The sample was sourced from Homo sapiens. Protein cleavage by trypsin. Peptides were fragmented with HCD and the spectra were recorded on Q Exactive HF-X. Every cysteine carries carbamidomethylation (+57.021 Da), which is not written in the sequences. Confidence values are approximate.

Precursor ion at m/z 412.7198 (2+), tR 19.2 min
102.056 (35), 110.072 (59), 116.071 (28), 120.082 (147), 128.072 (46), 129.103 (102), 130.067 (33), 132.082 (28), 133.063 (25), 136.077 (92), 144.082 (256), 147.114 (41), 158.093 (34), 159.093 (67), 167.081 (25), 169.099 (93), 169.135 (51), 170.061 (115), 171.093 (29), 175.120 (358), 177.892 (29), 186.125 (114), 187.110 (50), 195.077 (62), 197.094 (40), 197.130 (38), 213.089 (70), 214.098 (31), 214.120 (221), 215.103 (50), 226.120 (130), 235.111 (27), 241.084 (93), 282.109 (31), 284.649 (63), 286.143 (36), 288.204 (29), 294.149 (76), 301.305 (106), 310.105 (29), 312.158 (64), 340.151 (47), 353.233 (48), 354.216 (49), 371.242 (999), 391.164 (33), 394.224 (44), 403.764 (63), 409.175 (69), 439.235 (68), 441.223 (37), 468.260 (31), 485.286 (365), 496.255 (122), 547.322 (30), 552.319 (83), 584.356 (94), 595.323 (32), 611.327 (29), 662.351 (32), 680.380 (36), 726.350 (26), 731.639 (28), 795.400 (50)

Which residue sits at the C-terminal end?
Arginine, written R.

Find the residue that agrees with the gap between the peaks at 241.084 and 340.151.
A gap of 99.067 fits valine (V), residue mass 99.068.

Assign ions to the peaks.
y1 175.120, y3 371.242, y4 485.286, y5 584.356, b2 241.084, b3 340.151, y1-NH3 158.093, y3-H2O 353.233, y3-NH3 354.216, y4-NH3 468.260, a2 213.089, a3 312.158, int. PV-CO 169.135, int. VN-CO 186.125, int. PV 197.130, int. VN 214.120, immonium E 102.056

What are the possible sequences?
[-17.0265]-QEVNPVR 90%

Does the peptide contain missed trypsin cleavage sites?
The peptide contains none.

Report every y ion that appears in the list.
y1, y3, y4 and y5.

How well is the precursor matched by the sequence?
Error in ppm: +7.5 (calculated m/z 412.7167).